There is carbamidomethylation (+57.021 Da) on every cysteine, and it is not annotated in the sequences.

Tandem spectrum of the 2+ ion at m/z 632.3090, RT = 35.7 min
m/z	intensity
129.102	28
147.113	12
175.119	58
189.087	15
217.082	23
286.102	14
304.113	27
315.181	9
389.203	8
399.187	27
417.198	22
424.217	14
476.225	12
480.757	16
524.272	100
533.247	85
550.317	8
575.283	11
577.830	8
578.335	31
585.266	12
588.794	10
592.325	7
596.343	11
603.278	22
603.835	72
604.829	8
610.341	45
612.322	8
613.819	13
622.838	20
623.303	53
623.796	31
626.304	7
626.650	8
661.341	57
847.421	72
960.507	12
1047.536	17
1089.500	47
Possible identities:
* SESLWKGWDR: 0.99
Molecular formula: C57H82N16O17 | Monoisotopic mass: 1262.6044 Da | Error: -0.7 ppm | Bond coverage: 8 of 9 | Precursor neutral mass: 1262.603 Da | Residues whose order the peaks leave open: W8-D9
What each peak is: 175.119 y1, 189.087 a2, 217.082 b2, 286.102 b3-H2O, 304.113 b3, 315.181 internal-WK, 389.203 a4, 399.187 b4-H2O, 417.198 b4, 424.217 y6++, 476.225 y3, 480.757 y7++, 524.272 y8++, 533.247 y4, 575.283 a5, 585.266 b5-H2O, 588.794 y9++, 603.278 b5, 623.303 prec-H2O++, 623.796 prec-NH3++, 661.341 y5, 847.421 y6, 960.507 y7, 1047.536 y8, 1089.500 b9

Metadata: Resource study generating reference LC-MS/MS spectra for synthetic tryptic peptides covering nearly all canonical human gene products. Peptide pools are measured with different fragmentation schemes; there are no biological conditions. Sample details: run type: standard. Fragmentation used: HCD. These are synthetic peptides, not a digest.